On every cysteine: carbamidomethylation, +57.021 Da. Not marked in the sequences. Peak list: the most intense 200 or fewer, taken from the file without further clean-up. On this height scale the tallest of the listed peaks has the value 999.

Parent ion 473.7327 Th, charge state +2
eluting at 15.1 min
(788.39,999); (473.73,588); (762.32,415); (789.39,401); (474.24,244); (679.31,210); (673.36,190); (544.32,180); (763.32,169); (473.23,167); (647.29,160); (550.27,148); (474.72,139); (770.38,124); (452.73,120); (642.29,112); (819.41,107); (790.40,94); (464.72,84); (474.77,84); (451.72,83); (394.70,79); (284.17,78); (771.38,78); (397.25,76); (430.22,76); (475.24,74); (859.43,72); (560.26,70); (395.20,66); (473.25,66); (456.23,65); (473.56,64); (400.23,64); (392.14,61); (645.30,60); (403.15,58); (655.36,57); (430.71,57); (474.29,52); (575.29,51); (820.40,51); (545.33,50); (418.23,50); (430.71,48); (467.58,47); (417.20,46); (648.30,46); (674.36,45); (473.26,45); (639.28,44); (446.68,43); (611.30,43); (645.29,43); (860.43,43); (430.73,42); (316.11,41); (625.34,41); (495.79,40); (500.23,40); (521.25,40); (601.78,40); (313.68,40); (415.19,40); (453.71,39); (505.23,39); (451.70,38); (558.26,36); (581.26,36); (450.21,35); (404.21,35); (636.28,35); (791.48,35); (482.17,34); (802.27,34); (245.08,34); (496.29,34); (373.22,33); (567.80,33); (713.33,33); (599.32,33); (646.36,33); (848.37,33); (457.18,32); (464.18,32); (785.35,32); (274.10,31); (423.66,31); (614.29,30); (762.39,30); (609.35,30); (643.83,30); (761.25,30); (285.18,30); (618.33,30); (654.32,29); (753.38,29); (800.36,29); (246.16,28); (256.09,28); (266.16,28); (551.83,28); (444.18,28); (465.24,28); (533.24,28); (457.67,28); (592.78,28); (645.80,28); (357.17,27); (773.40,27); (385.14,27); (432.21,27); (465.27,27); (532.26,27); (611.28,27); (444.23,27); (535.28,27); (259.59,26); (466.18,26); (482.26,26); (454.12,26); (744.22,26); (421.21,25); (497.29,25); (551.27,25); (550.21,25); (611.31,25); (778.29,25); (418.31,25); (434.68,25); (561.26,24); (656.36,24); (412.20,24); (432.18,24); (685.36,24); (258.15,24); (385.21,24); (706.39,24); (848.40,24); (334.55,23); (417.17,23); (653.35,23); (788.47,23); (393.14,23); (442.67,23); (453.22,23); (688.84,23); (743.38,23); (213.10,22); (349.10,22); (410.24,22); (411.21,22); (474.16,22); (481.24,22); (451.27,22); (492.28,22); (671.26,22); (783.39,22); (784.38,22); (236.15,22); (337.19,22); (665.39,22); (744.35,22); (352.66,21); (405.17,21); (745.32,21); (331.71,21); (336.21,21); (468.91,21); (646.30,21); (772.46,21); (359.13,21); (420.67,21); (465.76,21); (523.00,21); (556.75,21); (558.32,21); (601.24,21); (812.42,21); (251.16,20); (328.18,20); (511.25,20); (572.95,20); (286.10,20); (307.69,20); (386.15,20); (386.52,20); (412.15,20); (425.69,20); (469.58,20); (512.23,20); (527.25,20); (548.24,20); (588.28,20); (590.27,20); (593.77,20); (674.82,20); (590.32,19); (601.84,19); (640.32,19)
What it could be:
1. SADEFIHK, probability 0.99
Modifications: none | Monoisotopic mass: 945.4556 Da | Bonds covered: 7 of 7 | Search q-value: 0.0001 | Observed mass: 945.451 Da
Assigned peaks: 256.09 b3-H2O | 274.10 b3 | 284.17 y2 | 285.18 y2 M+1 | 316.11 int ADE | 328.18 y5-H2O²⁺ | 337.19 y5²⁺ | 385.14 b4-H2O | 392.14 int DEF | 394.70 y6²⁺ | 395.20 y6²⁺ M+1 | 397.25 y3 | 403.15 b4 | 430.22 y7²⁺ | 430.73 y7²⁺ M+1 | 464.72 precursor-H2O²⁺ | 473.73 precursor²⁺ | 474.24 precursor²⁺ M+1 | 505.23 int DEFI | 544.32 y4 | 545.33 y4 M+1 | 550.21 b5 | 645.29 b6-H2O | 646.30 b6-H2O M+1 | 655.36 y5-H2O | 656.36 y5-H2O M+1 | 673.36 y5 | 674.36 y5 M+1 | 770.38 y6-H2O | 771.38 y6-H2O M+1 | 788.39 y6 | 789.39 y6 M+1 | 790.40 y6 M+2 | 800.36 b7 | 859.43 y7 | 860.43 y7 M+1

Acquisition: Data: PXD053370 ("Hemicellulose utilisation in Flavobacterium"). This one is from Flavobacterium sp. F52. The sample: strain: DSM2064 (UW101); material: whole cells; medium: minimal A medium with glucose. Digestion protease: trypsin. Source instrument: Orbitrap Fusion.